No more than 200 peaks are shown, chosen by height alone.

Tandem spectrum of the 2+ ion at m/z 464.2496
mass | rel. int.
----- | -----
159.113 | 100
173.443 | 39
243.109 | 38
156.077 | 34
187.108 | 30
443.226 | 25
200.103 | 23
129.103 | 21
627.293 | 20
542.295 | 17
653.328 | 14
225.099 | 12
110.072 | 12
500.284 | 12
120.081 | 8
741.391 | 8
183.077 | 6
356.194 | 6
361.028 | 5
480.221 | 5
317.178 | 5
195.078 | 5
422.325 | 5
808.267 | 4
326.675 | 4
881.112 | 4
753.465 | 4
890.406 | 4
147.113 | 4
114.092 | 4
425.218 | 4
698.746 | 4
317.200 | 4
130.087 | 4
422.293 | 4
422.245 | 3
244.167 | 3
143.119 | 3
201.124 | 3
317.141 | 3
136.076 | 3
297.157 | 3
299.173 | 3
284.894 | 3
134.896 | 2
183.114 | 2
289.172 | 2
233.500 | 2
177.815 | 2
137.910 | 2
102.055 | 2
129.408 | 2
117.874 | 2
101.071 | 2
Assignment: SVAQVSLSH
Estimated confidence: 99%
Modified residues: none; Intensity explained: 62%; Cleavages seen: 6 of 8; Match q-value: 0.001; From protein: Forkhead box protein J3 (FOXJ3, Q9UPW0); Observed mass: 926.485 Da; Order taken from the database: S1-V2, A3-Q4
Explained peaks: 159.11 -> a(2) | 243.11 -> y(2) | 156.08 -> y(1) | 187.11 -> b(2) | 443.23 -> y(4) | 200.10 -> internal AQ | 542.30 -> y(5) | 653.33 -> y(6)-NH3 | 225.10 -> y(2)-H2O | 110.07 -> imm(H) | 741.39 -> y(7) | 356.19 -> y(3) | 326.68 -> y(6)-H2O++ | 425.22 -> y(4)-H2O | 201.12 -> internal SL | 299.17 -> internal VAQ | 183.11 -> internal SL-H2O | 101.07 -> imm(Q)

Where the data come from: The origin of the sample is Homo sapiens. Prep note: protease digestion skipped. The experiment used Orbitrap Fusion as its mass spectrometer.